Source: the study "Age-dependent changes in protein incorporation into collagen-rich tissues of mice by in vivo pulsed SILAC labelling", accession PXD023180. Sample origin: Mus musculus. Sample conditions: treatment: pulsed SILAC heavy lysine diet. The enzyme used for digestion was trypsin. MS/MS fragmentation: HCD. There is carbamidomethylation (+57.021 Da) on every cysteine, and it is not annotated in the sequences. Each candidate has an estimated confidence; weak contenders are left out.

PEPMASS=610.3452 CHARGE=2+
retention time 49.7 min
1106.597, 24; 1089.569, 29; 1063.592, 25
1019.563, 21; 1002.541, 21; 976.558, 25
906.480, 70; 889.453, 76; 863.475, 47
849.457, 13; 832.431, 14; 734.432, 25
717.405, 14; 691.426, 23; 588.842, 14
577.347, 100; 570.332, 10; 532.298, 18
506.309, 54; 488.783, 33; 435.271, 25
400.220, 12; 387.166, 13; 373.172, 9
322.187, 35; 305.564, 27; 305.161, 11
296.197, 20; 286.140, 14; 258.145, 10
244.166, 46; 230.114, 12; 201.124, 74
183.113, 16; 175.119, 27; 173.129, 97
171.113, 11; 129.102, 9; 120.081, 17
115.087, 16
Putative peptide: ISLGDR[Deamidated]AAIFR, 90%
Modifications: citrullination on R6; Elemental formula: C54H90N16O16; Calculated monoisotopic mass: 1218.6721 Da; Matched intensity: 71%; Backbone bonds with an ion: 10 of 10; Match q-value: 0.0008
What each peak is:
ion	m/z
y1 +R	175.119
y2 +F	322.187
y3 +I	435.271
y4 +A	506.309
y5 +A	577.347
y6 +R[Deamidated]	734.432
y7 +D	849.457
y8 +G	906.480
y9 +L	1019.563
y10 +S	1106.597
b2 +IS	201.124
y2-NH3	305.161
y6-NH3	717.405
y7-NH3	832.431
y8-NH3	889.453
y9-NH3	1002.541
y10-NH3	1089.569
b2-H2O	183.113
b3-H2O	296.197
a2	173.129
LG internal	171.113
SLG internal	258.145
LGD internal	286.140
SLGD internal	373.172
imm(F)	120.081